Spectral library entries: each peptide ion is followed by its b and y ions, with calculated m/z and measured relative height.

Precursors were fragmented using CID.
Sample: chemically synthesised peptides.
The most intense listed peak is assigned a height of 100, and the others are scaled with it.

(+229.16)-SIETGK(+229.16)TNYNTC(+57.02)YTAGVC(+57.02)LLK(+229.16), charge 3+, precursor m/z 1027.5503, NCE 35
[376.28 17] = y1,
[430.29 2] = b2,
[489.36 6] = y2,
[537.83 2] = b6(2+),
[559.33 4] = b3,
[588.36 4] = b7(2+),
[602.44 4] = y3,
[627.36 4] = y9(2+),
[645.38 4] = b8(2+),
[660.38 4] = b4,
[726.91 6] = b9(2+),
[762.47 10] = y4,
[783.93 4] = b10(2+),
[814.92 6] = y12(2+),
[834.45 8] = b11(2+),
[861.54 10] = y5,
[896.45 4] = y13(2+),
[914.47 10] = b12(2+),
[918.56 17] = y6,
[953.47 6] = y14(2+),
[989.60 15] = y7,
[996.00 100] = b13(2+),
[1004.00 12] = y15(2+),
[1046.52 8] = b14(2+),
[1074.66 4] = b6,
[1082.04 8] = b15(2+),
[1090.65 6] = y8,
[1110.55 15] = b16(2+),
[1160.09 8] = b17(2+),
[1182.63 4] = y16(2+),
[1211.14 4] = y17(2+),
[1240.10 12] = b18(2+),
[1253.71 6] = y9,
[1261.66 6] = y18(2+),
[1296.65 6] = b19(2+),
[1326.18 2] = y19(2+),
[1353.19 8] = b20(2+),
[1382.72 6] = y20(2+),
[1413.74 2] = y10,
[1452.81 4] = b9,
[1566.85 4] = b10,
[1628.83 2] = y12

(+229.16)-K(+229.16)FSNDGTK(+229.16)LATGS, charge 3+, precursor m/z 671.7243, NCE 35
[294.22 4] = b1(2+),
[367.75 4] = b2(2+),
[411.27 5] = b3(2+),
[468.29 5] = b4(2+),
[482.29 1] = y8(2+),
[525.80 100] = b5(2+),
[554.31 10] = b6(2+),
[587.43 4] = b1,
[596.82 3] = y10(2+),
[604.84 6] = b7(2+),
[640.34 5] = y11(2+),
[734.50 1] = b2,
[783.47 11] = b8(2+),
[805.50 5] = y6,
[821.53 2] = b3,
[840.01 15] = b9(2+),
[875.53 12] = b10(2+),
[906.55 5] = y7,
[926.05 1] = b11(2+),
[935.57 2] = b4,
[963.57 44] = y8,
[1050.60 5] = b5,
[1078.59 3] = y9,
[1192.64 1] = y10,
[1279.67 2] = y11,
[1426.74 1] = y12

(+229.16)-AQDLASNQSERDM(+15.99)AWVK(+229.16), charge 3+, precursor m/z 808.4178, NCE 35
[376.28 33] = y1,
[544.29 100] = b3,
[728.41 17] = b5,
[772.88 67] = b12(2+),
[815.45 17] = b6,
[940.48 83] = y14(2+),
[1024.49 17] = b16(2+)

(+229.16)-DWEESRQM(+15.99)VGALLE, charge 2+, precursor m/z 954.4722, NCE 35
[345.20 18] = b1,
[660.32 18] = b3,
[732.34 9] = b10(2+),
[767.86 45] = b11(2+),
[789.36 36] = b4,
[824.40 100] = b12(2+),
[880.95 64] = b13(2+),
[1032.55 9] = y9,
[1119.58 18] = y10,
[1563.75 9] = y13

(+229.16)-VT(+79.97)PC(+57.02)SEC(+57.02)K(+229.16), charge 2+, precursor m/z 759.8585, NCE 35
[329.24 3] = b1,
[376.28 2] = y1,
[510.25 12] = b2,
[536.31 4] = y2,
[665.35 5] = y3,
[752.38 2] = y4,
[983.41 1] = b6,
[1009.46 100] = y6

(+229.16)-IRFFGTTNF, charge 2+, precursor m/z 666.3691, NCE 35
[280.13 6] = y2,
[343.25 6] = b1,
[381.18 2] = y3,
[397.25 4] = b4(2+),
[425.76 4] = b5(2+),
[476.28 8] = b6(2+),
[482.22 10] = y4,
[495.25 7] = y8(2+),
[499.36 11] = b2,
[526.81 29] = b7(2+),
[539.25 3] = y5,
[583.83 100] = b8(2+),
[646.42 5] = b3,
[686.31 3] = y6,
[793.49 10] = b4,
[833.38 21] = y7,
[850.51 7] = b5,
[951.56 11] = b6,
[989.48 12] = y8,
[1052.61 14] = b7,
[1166.65 9] = b8

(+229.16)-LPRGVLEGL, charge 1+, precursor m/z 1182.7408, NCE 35
[343.25 5] = b1,
[596.41 11] = b3,
[653.43 3] = b4,
[743.44 1] = y7,
[752.50 5] = b5,
[840.49 30] = y8,
[865.58 14] = b6,
[994.62 100] = b7,
[1051.65 14] = b8

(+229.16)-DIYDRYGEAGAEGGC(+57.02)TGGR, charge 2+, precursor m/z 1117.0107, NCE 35
[345.20 4] = b1,
[458.28 2] = b2,
[621.34 3] = b3,
[664.28 19] = y7,
[736.37 31] = b4,
[749.33 31] = y15(2+),
[785.37 2] = b12(2+),
[793.33 2] = y8,
[806.84 4] = y16(2+),
[864.36 3] = y9,
[888.37 3] = y17(2+),
[892.47 3] = b5,
[921.38 6] = y10,
[922.41 4] = b15(2+),
[944.92 100] = y18(2+),
[972.93 2] = b16(2+),
[992.42 26] = y11,
[1001.44 2] = b17(2+),
[1029.95 10] = b18(2+),
[1055.54 4] = b6,
[1178.49 6] = y13,
[1241.60 17] = b8,
[1312.64 2] = b9,
[1341.55 14] = y14,
[1369.66 2] = b10,
[1440.70 2] = b11,
[1497.65 20] = y15,
[1569.74 16] = b12,
[1626.76 1] = b13,
[1683.78 1] = b14

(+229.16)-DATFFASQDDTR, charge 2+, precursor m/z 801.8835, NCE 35
[276.17 100] = y2,
[345.20 27] = b1,
[391.19 18] = y3,
[416.23 13] = b2,
[506.22 3] = y4,
[517.28 20] = b3,
[634.28 3] = y5,
[664.35 28] = b4,
[721.31 13] = y6,
[792.35 6] = y7,
[811.42 20] = b5,
[882.46 21] = b6,
[939.42 13] = y8,
[969.49 8] = b7,
[1086.49 8] = y9,
[1097.55 5] = b8,
[1187.53 5] = y10,
[1212.57 18] = b9,
[1258.57 7] = y11,
[1327.60 38] = b10,
[1428.65 3] = b11

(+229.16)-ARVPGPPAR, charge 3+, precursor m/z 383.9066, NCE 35
[175.12 18] = y1,
[220.63 13] = y4(2+),
[229.16 36] = b2(2+),
[249.15 1] = y5(2+),
[278.69 5] = b3(2+),
[297.67 20] = y6(2+),
[301.21 3] = b1,
[327.22 2] = b4(2+),
[343.21 12] = y3,
[347.21 2] = y7(2+),
[355.73 35] = b5(2+),
[404.26 10] = b6(2+),
[425.26 1] = y8(2+),
[440.26 32] = y4,
[452.78 21] = b7(2+),
[457.31 2] = b2,
[488.30 68] = b8(2+),
[497.28 100] = y5,
[556.38 1] = b3,
[594.34 22] = y6,
[693.40 9] = y7

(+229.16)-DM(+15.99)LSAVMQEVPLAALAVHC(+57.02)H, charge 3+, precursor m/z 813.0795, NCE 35
[345.20 2] = b1,
[453.17 12] = y3,
[492.23 5] = b2,
[544.79 36] = y10(2+),
[552.23 16] = y4,
[594.32 14] = y11(2+),
[605.32 7] = b3,
[623.27 19] = y5,
[658.84 6] = y12(2+),
[692.35 16] = b4,
[722.87 26] = y13(2+),
[736.36 12] = y6,
[763.39 20] = b5,
[788.39 23] = y14(2+),
[837.93 2] = y15(2+),
[862.45 47] = b6,
[873.44 4] = y16(2+),
[878.43 9] = y8,
[916.96 7] = y17(2+),
[991.51 5] = y9,
[993.49 27] = b7,
[1047.02 1] = y19(2+),
[1061.57 2] = b18(2+),
[1088.57 100] = y10,
[1121.55 6] = b8,
[1141.58 14] = b19(2+),
[1187.64 5] = y11,
[1250.60 5] = b9,
[1316.68 4] = y12,
[1349.66 23] = b10,
[1444.74 1] = y13

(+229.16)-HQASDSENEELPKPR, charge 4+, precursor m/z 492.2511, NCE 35
[175.12 18] = y1,
[184.12 3] = b1(2+),
[247.15 6] = y6(3+),
[248.15 76] = b2(2+),
[249.16 26] = y4(2+),
[272.17 21] = y2,
[283.67 29] = b3(2+),
[290.17 35] = y7(3+),
[305.71 15] = y5(2+),
[327.18 15] = b4(2+),
[328.18 3] = y8(3+),
[367.23 59] = b1,
[370.23 21] = y6(2+),
[371.20 6] = y9(3+),
[384.70 38] = b5(2+),
[400.27 15] = y3,
[428.21 26] = b6(2+),
[434.75 26] = y7(2+),
[438.55 15] = y11(3+),
[467.56 24] = y12(3+),
[495.29 6] = b2,
[497.32 56] = y4,
[533.93 15] = y14(3+),
[549.75 32] = b8(2+),
[556.29 12] = y9(2+),
[565.61 12] = b13(3+),
[566.32 21] = b3,
[597.96 26] = b14(3+),
[599.81 65] = y10(2+),
[610.40 18] = y5,
[614.28 53] = b9(2+),
[653.36 18] = b4,
[657.32 50] = y11(2+),
[678.80 56] = b10(2+),
[700.84 100] = y12(2+),
[735.34 12] = b11(2+),
[736.35 35] = y13(2+),
[739.45 9] = y6,
[768.38 6] = b5,
[783.87 38] = b12(2+)

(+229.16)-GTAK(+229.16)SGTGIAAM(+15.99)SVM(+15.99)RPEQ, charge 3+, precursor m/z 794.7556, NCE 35
[559.83 33] = b8(2+),
[616.37 100] = b9(2+),
[651.89 100] = b10(2+),
[687.41 67] = b11(2+),
[760.93 33] = b12(2+),
[775.38 67] = y6,
[1080.48 33] = y9

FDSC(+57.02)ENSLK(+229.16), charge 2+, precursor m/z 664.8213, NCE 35
[263.10 4] = b2,
[345.72 4] = y4(2+),
[350.13 3] = b3,
[376.28 100] = y1,
[489.36 54] = y2,
[490.26 25] = y6(2+),
[510.17 5] = b4,
[533.77 27] = y7(2+),
[576.39 37] = y3,
[591.29 6] = y8(2+),
[639.21 18] = b5,
[690.43 38] = y4,
[753.25 10] = b6,
[819.48 20] = y5,
[840.28 8] = b7,
[953.37 20] = b8,
[979.51 5] = y6,
[1066.54 3] = y7